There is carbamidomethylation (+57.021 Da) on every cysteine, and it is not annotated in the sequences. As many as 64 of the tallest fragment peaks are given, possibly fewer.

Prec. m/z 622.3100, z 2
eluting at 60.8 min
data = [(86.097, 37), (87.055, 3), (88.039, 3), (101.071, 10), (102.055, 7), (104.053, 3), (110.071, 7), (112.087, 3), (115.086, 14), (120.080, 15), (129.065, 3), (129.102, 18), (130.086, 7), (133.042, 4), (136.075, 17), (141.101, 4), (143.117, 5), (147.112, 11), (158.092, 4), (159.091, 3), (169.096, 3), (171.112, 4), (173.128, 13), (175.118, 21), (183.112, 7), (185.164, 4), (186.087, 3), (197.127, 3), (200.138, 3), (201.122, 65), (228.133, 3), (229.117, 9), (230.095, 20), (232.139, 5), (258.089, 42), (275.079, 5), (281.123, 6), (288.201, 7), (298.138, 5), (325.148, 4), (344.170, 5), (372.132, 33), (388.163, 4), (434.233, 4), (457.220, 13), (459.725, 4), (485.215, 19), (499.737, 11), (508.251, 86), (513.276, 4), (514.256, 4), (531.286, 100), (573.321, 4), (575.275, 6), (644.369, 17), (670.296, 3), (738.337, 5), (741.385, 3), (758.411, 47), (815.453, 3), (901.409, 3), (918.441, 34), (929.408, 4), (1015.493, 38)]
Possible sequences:
#1 DLPCNLPTTGR | 99%
PTMs: only the fixed ones | Chemical formula: C51H86N16O18S | Share of listed intensity explained: 74% | Bond coverage: 8 of 10 | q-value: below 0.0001 | Protein match: non-specific serine/threonine protein kinase (zmp:0000000881, A0A671Y3S1) | Species: Sparus aurata | Measured neutral mass: 1242.605 Da
Matched peaks: imm(L/I) 86.097, imm(N) 87.055, a1 88.039, imm(R-NH3) 112.087, imm(C(cam)) 133.042, y1-NH3 158.092, y1 175.118, NL-CO internal 200.138, a2 201.122, NL internal 228.133, b2 229.117, PC-CO internal 230.095, y2 232.139, PC internal 258.089, CN internal 275.079, PCN internal 372.132, CNL internal 388.163, y4 434.233, y8^2+ 459.725, LPCN internal 485.215, y9-NH3^2+ 499.737, y9^2+ 508.251, y5-H2O 513.276, y5-NH3 514.256, y5 531.286, y6 644.369, y7-NH3 741.385, y7 758.411, y8-NH3 901.409, y8 918.441, y9 1015.493

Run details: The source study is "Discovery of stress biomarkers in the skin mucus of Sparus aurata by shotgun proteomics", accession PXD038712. The sample material stems from Sparus aurata. Sample details: material: skin mucus; treatment: hypoxia. The digestion used trypsin. Mass spectrometer: Q Exactive.